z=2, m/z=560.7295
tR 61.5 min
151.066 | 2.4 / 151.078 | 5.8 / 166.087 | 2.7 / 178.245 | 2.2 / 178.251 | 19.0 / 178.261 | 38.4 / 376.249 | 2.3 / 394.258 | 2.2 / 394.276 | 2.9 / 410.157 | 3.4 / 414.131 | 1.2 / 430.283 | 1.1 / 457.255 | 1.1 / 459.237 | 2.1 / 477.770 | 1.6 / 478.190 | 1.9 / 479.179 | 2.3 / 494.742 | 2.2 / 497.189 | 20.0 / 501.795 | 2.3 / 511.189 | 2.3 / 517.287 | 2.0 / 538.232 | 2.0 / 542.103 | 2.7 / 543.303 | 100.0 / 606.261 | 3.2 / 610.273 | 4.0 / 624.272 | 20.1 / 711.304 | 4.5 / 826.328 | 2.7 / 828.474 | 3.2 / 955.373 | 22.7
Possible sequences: {"FM[+15.9949]SEISDEF": "99%"}
Modified residues: oxidation on M2; Molecular formula: C49H69N9O19S; Precursor error: +1.3 ppm; Intensity explained: 31%; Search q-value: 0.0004; Protein: Coatomer subunit gamma-1 (COPG1, Q9Y678); Measured neutral mass: 1119.444 Da; Residues whose order the peaks leave open: F1-E4
Peak assignments: y1 166.087, y3 410.157, y4-H2O 479.179, y4 497.189, b4 511.189, b5-H2O 606.261, y5 610.273, b5 624.272, b6 711.304, b7 826.328, b8 955.373

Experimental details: Biological source: Homo sapiens. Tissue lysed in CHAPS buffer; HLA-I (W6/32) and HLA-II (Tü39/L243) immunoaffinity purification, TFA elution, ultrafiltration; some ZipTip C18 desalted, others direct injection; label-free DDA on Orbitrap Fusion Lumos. Conditions of this sample: material: brain tumor tissue; clinical group: medulloblastoma; extract: HLA class I immunoprecipitation (W6/32). A protease was not used on the sample before the peptides were measured. Precursors were fragmented using CID; instrument: Orbitrap Fusion Lumos.